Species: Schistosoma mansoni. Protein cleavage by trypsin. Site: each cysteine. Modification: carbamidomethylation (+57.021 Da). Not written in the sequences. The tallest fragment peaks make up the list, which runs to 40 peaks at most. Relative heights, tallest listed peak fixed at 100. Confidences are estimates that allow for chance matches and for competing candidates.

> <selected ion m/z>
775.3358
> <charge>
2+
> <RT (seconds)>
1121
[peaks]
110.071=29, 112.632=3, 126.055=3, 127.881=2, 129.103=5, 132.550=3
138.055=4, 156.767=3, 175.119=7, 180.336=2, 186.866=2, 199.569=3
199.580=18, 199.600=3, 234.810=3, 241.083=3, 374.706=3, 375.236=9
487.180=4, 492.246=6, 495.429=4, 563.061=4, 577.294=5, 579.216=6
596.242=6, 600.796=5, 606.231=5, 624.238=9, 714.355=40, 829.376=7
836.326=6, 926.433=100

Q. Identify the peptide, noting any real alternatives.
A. [Acetyl]-TDNNHPDHSDSIR
Confidence: 0.99

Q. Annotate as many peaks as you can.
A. imm H (110.07), y1 (175.12), b2-H2O (241.08), y3 (375.24), b4 (487.18), y5 (577.29), b10-H2O++ (579.22), a5 (596.24), b5-H2O (606.23), b5 (624.24), y6 (714.36), y7 (829.38), b7 (836.33), y8 (926.43)

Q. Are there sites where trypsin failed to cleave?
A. None.